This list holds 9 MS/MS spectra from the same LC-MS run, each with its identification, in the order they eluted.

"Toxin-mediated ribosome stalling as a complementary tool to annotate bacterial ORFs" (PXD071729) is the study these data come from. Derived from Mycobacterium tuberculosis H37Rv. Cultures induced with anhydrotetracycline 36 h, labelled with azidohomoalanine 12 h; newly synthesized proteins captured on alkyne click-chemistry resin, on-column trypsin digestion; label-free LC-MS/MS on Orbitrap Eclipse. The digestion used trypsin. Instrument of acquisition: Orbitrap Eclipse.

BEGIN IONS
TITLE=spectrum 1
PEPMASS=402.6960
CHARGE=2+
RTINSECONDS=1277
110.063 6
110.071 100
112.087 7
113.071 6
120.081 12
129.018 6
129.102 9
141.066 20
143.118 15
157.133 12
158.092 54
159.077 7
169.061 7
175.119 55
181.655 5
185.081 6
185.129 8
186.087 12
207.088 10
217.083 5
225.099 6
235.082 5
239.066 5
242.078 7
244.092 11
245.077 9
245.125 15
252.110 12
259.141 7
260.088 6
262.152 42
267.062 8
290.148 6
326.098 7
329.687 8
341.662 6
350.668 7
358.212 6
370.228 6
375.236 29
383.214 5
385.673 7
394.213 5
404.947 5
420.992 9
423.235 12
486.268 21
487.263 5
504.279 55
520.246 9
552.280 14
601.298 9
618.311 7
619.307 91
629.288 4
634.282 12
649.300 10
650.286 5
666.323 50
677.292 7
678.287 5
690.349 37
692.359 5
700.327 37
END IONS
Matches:
* NADEISR, probability 0.99
Modifications: none; Error: +0.1 ppm; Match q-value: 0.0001; Protein match: Probable succinate dehydrogenase [iron-sulfur subunit] (Succinic dehydrogenase) (Rv0248c, O53670)
Matched peaks:
- immonium R-NH3, 112.087
- a2, 158.092
- b2-NH3, 169.061
- y1, 175.119
- b2, 186.087
- int DE-CO, 217.083
- int DE, 245.077
- y2-NH3, 245.125
- y2, 262.152
- y3-NH3, 358.212
- y3, 375.236
- y4-H2O, 486.268
- y4, 504.279
- y5-H2O, 601.298
- y5, 619.307
- y6, 690.349

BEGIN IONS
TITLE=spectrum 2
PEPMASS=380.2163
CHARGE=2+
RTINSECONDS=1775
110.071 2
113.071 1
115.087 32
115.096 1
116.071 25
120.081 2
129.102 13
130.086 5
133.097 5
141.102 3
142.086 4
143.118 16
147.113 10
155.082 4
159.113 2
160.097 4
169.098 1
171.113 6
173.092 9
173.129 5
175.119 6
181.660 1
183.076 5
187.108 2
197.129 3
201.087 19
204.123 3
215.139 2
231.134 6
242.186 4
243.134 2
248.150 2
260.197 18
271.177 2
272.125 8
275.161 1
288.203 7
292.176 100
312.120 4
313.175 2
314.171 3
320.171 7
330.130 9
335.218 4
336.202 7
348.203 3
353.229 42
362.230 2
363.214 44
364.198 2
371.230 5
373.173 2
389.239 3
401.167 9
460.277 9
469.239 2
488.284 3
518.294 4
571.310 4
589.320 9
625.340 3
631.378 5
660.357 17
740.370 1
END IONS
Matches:
* VAEAELK, probability 0.99
Modifications: none; Error: +0.8 ppm; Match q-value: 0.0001; Protein match: Conserved protein (Rv3850, P96227)
Matched peaks:
- y1-H2O, 129.102
- y1-NH3, 130.086
- a2, 143.118
- y1, 147.113
- b2, 171.113
- y2-H2O, 242.186
- y2, 260.197
- y3-H2O, 371.230
- y3, 389.239
- y4, 460.277
- y5-H2O, 571.310
- y5, 589.320
- y6, 660.357

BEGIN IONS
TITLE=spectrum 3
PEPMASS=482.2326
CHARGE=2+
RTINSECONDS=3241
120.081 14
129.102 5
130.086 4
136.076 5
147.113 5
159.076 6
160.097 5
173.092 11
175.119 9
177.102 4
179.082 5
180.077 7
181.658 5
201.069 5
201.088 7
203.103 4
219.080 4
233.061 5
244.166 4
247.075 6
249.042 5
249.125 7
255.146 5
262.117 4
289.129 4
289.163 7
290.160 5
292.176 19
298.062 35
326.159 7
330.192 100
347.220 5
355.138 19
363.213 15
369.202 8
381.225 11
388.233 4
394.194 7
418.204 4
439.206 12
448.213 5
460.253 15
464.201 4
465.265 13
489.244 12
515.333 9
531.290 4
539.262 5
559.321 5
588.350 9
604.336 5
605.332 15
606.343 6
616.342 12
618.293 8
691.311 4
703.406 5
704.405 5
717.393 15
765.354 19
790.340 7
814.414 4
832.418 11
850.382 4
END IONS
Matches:
* MDTGVTSPR, probability 0.90
Modifications: none; Error: +1.6 ppm; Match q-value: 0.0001; Protein match: Transcriptional regulatory protein PrrA (prrA, P9WGM1)
Matched peaks:
- y1, 175.119
- a2, 219.080
- b2, 247.075
- y2-NH3, 255.146
- y4, 460.253
- y5, 559.321
- y6, 616.342
- y7, 717.393
- y8-H2O, 814.414
- y8, 832.418

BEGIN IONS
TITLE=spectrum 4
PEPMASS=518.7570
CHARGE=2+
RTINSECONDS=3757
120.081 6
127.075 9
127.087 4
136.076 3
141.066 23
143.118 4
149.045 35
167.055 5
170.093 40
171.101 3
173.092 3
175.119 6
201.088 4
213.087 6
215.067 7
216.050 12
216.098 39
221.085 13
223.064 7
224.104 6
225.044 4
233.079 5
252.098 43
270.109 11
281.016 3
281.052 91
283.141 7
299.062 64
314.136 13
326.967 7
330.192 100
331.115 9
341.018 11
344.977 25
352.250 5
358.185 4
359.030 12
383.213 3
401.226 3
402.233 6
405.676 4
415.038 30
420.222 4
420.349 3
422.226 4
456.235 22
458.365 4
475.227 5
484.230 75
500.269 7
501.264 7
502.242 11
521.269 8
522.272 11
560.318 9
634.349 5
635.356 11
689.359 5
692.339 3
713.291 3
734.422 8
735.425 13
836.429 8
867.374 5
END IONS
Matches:
* AEFETVQGR, probability 0.90
Modifications: none; Error: +0.9 ppm; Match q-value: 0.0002; Protein match: Chromosome partition protein Smc (smc, P9WGF3)
Matched peaks:
- immonium F, 120.081
- a2, 173.092
- y1, 175.119
- b2, 201.088
- y5, 560.318
- y6, 689.359
- y7, 836.429

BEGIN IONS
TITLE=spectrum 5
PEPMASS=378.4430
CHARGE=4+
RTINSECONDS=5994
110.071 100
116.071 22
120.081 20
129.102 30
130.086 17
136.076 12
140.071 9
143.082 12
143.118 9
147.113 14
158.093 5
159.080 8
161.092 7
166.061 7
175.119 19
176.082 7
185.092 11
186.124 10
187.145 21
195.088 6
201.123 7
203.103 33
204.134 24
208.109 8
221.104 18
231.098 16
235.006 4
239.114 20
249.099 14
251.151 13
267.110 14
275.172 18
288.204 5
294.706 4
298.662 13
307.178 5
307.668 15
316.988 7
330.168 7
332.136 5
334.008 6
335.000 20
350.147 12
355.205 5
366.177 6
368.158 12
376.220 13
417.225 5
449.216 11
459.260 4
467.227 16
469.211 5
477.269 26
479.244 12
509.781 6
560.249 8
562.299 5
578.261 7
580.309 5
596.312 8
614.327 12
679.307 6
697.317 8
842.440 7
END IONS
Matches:
* STEHTIDIHTTAGK, probability 0.99
Modifications: none; Error: +0.4 ppm; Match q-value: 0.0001; Protein match: Biotin-dependent acetyl-/propionyl-coenzyme A carboxylase beta5 subunit (accD5, P9WQH7)
Matched peaks:
- immonium H, 110.071
- y1-H2O, 129.102
- y1-NH3, 130.086
- y1, 147.113
- a2, 161.092
- y2-H2O, 186.124
- y2, 204.134
- y3, 275.172
- y6-H2O²⁺, 298.662
- y6²⁺, 307.668
- int TID, 330.168
- int TEH-H2O, 350.147
- y7-H2O²⁺, 355.205
- int DIH, 366.177
- int TEH, 368.158
- y4, 376.220
- b8²⁺, 449.216
- y5-H2O, 459.260
- int HTID, 467.227
- y5, 477.269
- y6-H2O, 596.312
- y6, 614.327
- y8, 842.440

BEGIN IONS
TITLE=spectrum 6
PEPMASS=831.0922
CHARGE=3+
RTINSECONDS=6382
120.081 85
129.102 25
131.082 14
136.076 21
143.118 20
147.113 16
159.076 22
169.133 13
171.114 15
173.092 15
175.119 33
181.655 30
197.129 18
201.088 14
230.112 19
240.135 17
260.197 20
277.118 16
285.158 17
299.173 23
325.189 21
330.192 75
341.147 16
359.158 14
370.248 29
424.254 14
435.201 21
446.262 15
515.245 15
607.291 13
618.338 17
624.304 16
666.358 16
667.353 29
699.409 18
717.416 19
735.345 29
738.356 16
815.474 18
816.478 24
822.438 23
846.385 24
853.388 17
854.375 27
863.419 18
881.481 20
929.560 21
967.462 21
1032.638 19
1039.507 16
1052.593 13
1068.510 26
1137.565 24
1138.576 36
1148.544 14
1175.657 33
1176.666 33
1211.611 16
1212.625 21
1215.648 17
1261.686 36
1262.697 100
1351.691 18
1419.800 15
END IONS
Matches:
* AGDTAVIYGVGGLGINAVQGATAAGC[Carbamidomethyl]K, probability 0.90
Modifications: carbamidomethylation on C26; Error: +0.4 ppm; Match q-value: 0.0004; Protein match: Putative alcohol dehydrogenase D (adhD, P9WQB9)
Matched peaks:
- y1-H2O, 129.102
- immonium Y, 136.076
- y1, 147.113
- y4, 435.201
- b6, 515.245
- y6, 607.291
- y8, 735.345
- y18²⁺, 822.438
- y9-NH3, 846.385
- y9, 863.419

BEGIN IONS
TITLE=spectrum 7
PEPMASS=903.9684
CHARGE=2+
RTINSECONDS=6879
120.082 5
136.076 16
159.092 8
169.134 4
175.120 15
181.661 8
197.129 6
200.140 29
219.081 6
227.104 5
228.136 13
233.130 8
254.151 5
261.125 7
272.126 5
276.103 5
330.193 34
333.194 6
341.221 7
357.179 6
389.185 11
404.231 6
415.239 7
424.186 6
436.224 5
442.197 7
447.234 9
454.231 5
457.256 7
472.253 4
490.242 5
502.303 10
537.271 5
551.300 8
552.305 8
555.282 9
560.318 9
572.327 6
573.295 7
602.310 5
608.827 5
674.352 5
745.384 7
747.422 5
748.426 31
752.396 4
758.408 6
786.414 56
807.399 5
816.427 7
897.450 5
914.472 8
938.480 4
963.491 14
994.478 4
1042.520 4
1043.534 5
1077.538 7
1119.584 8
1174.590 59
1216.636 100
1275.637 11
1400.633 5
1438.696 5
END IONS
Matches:
* TTSTSLPGVFAAGDLVDR, probability 0.90
Modifications: none; Error: +3.5 ppm; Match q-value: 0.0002; Protein match: Thioredoxin reductase (trxB, P9WHH1)
Matched peaks:
- immonium F, 120.082
- y1, 175.120
- int PGV, 254.151
- b3-H2O, 272.126
- int AGDL, 357.179
- y4, 502.303
- y11-H2O²⁺, 551.300
- b6-H2O, 573.295
- y12²⁺, 608.827
- y6, 674.352
- b8, 745.384
- y8, 816.427
- y9, 963.491
- y11, 1119.584
- y12, 1216.636
Likely also present: NIIENPAWYTAYTPYQPEISQGR, 3+, precursor 904.45. Ions: b2 228.136, b3 341.221, y4 447.234, y5 560.318, b7 752.396, y7 786.414, y8 914.472, b8 938.480, y9 1077.538, y10 1174.590, y11 1275.637

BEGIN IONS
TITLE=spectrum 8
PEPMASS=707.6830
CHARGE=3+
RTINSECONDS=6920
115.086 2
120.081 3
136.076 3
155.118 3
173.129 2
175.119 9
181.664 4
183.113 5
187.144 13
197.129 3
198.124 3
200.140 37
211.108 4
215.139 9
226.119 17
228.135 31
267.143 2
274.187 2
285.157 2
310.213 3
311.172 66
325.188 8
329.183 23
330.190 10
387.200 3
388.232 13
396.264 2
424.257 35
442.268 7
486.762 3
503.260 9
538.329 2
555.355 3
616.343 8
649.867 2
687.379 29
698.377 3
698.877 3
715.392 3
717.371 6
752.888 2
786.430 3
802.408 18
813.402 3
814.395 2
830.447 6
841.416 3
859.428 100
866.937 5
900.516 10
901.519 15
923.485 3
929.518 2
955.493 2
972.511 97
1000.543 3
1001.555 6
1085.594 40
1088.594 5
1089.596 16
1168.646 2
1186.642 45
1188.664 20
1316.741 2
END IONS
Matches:
* YPQPMAPAAAAEHAGMALPAR, probability 0.90
Modifications: none; Error: -1.1 ppm; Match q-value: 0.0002; Protein match: Dethiobiotin synthetase BioD (bioD, P9WPQ5)
Matched peaks:
- immonium Y, 136.076
- y1, 175.119
- y7, 715.392
- y15²⁺, 717.371
- y16²⁺, 752.888
- y8, 786.430
- y18²⁺, 866.937
- y9, 923.485
Likely also present: NLTIIGDAIDNVR, 2+, precursor 707.39. Ions: b2 228.135, y2 274.187, b3 329.183, y3 388.232, b4 442.268, y4 503.260, b5 555.355, y5 616.343, y6 687.379, y7 802.408, y8 859.428, y9 972.511, y10 1085.594, y11 1186.642

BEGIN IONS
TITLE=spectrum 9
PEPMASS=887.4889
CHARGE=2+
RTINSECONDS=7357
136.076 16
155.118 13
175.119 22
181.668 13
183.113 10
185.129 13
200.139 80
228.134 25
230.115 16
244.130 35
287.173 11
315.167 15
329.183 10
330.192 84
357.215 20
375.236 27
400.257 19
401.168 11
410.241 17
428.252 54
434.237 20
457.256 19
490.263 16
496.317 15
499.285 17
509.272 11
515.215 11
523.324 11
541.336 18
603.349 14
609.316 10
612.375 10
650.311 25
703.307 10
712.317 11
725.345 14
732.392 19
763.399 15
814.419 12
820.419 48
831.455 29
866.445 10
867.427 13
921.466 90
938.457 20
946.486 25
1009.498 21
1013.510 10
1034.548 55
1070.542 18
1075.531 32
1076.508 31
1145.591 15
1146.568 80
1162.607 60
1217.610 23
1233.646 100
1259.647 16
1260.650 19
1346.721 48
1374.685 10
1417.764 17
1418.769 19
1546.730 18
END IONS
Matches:
* SGVLALAQITGLSETGTR, probability 0.99
Modifications: none; Error: +0.0 ppm; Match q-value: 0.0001; Protein match: Probable membrane protein (Rv0686, I6XVZ6)
Matched peaks:
- y1, 175.119
- int LA, 185.129
- b3, 244.130
- b4, 357.215
- a5, 400.257
- b5-H2O, 410.241
- b5, 428.252
- y4, 434.237
- b6-H2O, 523.324
- b6, 541.336
- b7, 612.375
- y6, 650.311
- y7, 763.399
- y8, 820.419
- y9, 921.466
- y10, 1034.548
- y11-NH3, 1145.591
- y11, 1162.607
- y12, 1233.646
- y13, 1346.721
- y14, 1417.764
- y14 13C, 1418.769
Likely also present: NIGDDIAEDVEIDLSR, 2+, precursor 887.43. Ions: b2 228.134, y3 375.236, y4 490.263, b5 515.215, y5 603.349, y6 732.392, y7 831.455, y8 946.486, y9 1075.531, y10 1146.568, y11 1259.647, y12 1374.685, y14 1546.730